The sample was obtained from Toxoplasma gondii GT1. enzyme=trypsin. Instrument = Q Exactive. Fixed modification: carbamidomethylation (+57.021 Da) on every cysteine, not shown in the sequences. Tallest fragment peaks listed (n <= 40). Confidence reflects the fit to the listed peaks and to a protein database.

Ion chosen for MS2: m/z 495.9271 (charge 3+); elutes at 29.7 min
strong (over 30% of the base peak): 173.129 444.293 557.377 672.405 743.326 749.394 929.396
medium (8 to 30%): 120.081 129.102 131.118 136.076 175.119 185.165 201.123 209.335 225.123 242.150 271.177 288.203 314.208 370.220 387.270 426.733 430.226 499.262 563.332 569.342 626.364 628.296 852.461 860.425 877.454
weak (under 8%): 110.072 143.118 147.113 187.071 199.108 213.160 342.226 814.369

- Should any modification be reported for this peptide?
  None to report.

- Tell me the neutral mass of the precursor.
  That works out to 1484.759 Da: (m/z − 1.00728) × 3.

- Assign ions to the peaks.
  175.12 -> y(1)+ | 185.17 -> int. VL-CO | 187.07 -> int. DA | 213.16 -> int. VL | 271.18 -> y(2)-NH3+ | 288.20 -> y(2)+ | 342.23 -> a(4)+ | 370.22 -> b(4)+ | 387.27 -> y(3)+ | 444.29 -> y(4)+ | 499.26 -> b(5)+ | 557.38 -> y(5)+ | 672.41 -> y(6)+ | 743.33 -> b(7)+ | 814.37 -> b(8)+ | 929.40 -> b(9)+

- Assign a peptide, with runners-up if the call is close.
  {"GRGVEEDADLGVLR": "very strong"}